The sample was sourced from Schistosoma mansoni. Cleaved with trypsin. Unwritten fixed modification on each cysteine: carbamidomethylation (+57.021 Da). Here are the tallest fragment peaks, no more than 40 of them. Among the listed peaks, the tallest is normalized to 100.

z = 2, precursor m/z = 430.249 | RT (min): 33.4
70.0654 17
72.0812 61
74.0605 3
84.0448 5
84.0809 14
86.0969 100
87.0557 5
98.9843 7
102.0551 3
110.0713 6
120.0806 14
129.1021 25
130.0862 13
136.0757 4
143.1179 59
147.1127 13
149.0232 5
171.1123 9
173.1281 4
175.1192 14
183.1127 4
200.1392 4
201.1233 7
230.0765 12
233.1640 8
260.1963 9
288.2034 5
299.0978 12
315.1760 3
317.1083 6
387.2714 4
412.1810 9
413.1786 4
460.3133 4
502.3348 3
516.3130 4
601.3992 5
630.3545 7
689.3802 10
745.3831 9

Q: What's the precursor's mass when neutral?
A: That works out to 858.483 Da: (m/z − 1.00728) × 2.

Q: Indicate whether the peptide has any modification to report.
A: Negative.

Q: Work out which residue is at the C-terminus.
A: It is lysine (K).

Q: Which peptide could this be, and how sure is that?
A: AVNDSLLK 95%

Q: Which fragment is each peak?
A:
- y1, 147.1127
- y2, 260.1963
- y4, 460.3133
- y6, 689.3802
- b2, 171.1123
- y1-H2O, 129.1021
- y1-NH3, 130.0862
- a2, 143.1179
- int. SL-CO, 173.1281
- int. SL-H2O, 183.1127
- int. SL, 201.1233
- int. ND, 230.0765
- int. NDS-H2O, 299.0978
- int. NDS, 317.1083
- imm(V), 72.0812
- imm(K-NH3), 84.0809
- imm(L/I), 86.0969
- imm(N), 87.0557

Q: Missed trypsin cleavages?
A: No missed cleavages.

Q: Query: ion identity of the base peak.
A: The ion imm(L/I) gives the peak at m/z 86.0969; it corresponds to the immonium ion of leucine or isoleucine.

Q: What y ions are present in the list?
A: y1, y2, y4 and y6.